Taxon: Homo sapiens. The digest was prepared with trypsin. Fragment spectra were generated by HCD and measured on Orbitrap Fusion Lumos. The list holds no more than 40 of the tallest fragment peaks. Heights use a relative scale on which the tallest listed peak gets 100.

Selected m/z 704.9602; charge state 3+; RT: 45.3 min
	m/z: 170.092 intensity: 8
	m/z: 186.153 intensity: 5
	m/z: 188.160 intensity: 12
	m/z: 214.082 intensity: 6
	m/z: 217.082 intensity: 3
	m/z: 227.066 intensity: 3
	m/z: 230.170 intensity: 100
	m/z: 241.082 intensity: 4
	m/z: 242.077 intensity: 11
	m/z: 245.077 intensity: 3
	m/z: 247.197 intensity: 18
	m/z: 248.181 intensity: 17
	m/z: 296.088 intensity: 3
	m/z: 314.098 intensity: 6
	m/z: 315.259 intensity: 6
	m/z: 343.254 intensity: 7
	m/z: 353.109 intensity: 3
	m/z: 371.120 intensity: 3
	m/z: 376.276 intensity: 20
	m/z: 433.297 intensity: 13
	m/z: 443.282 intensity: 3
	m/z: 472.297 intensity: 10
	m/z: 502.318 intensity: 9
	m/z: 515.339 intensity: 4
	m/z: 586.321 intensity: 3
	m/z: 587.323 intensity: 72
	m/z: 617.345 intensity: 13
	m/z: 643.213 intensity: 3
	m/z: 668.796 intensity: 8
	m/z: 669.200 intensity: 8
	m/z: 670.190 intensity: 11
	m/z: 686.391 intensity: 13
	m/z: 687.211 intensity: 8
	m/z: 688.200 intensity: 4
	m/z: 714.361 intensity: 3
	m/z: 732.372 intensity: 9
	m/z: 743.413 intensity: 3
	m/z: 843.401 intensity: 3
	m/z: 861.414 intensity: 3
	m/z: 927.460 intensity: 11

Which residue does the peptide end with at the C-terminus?
Lysine (K)

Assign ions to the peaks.
y1 at 376.276; y2 at 433.297; b1 at 343.254; b2 at 472.297; b3 at 587.323; b4 at 686.391; b5 at 743.413; y3-H3PO4 at 502.318; y4-H3PO4 at 617.345; y5-H3PO4 at 732.372; y6-H3PO4 at 861.414; b7-H3PO4 at 927.460; a1 at 315.259; internal-ED-CO at 217.082; internal-ED-H2O at 227.066; internal-ED at 245.077; cleaved tag at 230.170

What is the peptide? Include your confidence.
#1 [+229.1629]-IEDVGS[+79.9663]DEEDDS[+79.9663]GK[+229.1629] - high, 99%

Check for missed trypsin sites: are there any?
No missed sites.

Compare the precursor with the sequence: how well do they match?
theoretical_mz=704.9603; error=-0.1 ppm.

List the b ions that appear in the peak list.
b1, b2, b3, b4 and b5.